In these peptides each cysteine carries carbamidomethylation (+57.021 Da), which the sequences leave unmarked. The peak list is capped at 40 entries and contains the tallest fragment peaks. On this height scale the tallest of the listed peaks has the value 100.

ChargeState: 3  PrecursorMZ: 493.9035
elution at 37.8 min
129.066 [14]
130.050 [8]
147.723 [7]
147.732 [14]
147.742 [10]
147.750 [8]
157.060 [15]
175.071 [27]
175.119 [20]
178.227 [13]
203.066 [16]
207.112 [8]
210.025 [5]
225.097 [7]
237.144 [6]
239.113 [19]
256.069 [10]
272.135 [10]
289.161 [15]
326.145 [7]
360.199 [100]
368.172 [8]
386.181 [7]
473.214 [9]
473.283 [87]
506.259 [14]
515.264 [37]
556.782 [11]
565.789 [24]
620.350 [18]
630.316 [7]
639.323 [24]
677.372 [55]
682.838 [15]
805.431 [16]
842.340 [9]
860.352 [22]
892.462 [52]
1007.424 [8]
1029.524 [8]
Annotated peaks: 175.12: y1; 289.16: y2; 360.20: y3; 473.28: y4; 237.14: y4(2+); 620.35: y5; 677.37: y6; 805.43: y7; 892.46: y8; 1029.52: y9; 515.26: y9(2+); 565.79: y10(2+); 639.32: y11(2+); 682.84: y12(2+); 203.07: b2; 860.35: b8; 1007.42: b9; 272.14: y2-NH3; 506.26: y9-H2O(2+); 556.78: y10-H2O(2+); 630.32: y11-H2O(2+); 842.34: b8-H2O; 175.07: a2; 225.10: int(HS); 239.11: int(TH); 326.15: int(THS); 368.17: int(FTH-H2O); 386.18: int(FTH); 473.21: int(SFTH)
Ranking:
1) N(deam)SFTHSQGFLANR (99%)
Molecular formula: C64H94N20O21; Theoretical neutral mass: 1478.6902 Da; Precursor error: -1.1 ppm; Matched intensity: 85%; Bond coverage: 12 of 12; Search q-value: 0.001; Protein: Uncharacterized protein (A0A8W8KB27)

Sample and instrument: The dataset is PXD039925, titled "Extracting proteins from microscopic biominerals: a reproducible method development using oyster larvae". The sample was taken from Magallana hongkongensis. Larval shell proteins resuspended in 8 M urea, reduced with TCEP, alkylated with iodoacetamide, quenched with DTT, trypsin digested, C18 desalted; nanoLC (Ultimate 3000) with Orbitrap Fusion Lumos MS/MS. The sample: material: larval shell; time: larva. Proteins were cut into peptides with trypsin. These are HCD spectra acquired on Orbitrap Fusion Lumos.